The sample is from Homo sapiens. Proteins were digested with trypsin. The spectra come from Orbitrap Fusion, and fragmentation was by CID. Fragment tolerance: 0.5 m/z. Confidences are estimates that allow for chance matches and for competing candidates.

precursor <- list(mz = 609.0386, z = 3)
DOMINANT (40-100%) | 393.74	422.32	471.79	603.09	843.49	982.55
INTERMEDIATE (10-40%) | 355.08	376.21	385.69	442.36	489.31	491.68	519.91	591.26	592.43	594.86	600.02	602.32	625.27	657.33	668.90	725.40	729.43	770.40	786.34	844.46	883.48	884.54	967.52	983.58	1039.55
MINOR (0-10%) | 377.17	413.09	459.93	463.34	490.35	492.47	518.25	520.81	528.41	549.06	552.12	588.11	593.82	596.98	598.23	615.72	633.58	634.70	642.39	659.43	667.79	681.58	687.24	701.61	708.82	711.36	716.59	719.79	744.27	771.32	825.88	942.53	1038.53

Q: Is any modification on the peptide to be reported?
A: Yes. Modification(s): a TMT 6/10/11-plex tag on the N-terminus, oxidation on H11 and a TMT 6/10/11-plex tag on K13.

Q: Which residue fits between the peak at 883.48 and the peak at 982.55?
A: Difference 99.07, in line with valine (V) (residue mass 99.07).

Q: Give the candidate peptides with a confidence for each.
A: (+229.16)-GLEQLLVGGSH(+15.99)LK(+229.16)
How sure: very likely

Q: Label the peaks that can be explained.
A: 376.21: y1, 377.17: y1 13C, 393.74: y5++, 422.32: y6++, 442.36: b6++, 471.79: y7++, 489.31: y2, 490.35: y2 13C, 491.68: b7++, 528.41: y8++, 549.06: b9++, 603.09: precursor-H2O+++, 642.39: y3, 657.33: b4, 668.90: b11++, 711.36: y4-H2O, 725.40: b12++, 729.43: y4, 770.40: b5, 771.32: b5 13C, 786.34: y5, 843.49: y6, 844.46: y6 13C, 883.48: b6, 884.54: b6 13C, 942.53: y7, 982.55: b7, 983.58: b7 13C, 1038.53: y8-NH3, 1039.55: b8

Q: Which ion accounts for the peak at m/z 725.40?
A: Assignment for m/z 725.40: b12++, i.e. the first 12 residues (GLEQLLVGGSHL), charge 2+.

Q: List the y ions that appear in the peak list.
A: y1, y2, y3, y4, y5, y6, y7 and y8.

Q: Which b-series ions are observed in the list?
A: b4, b5, b6, b7, b8, b9, b11 and b12.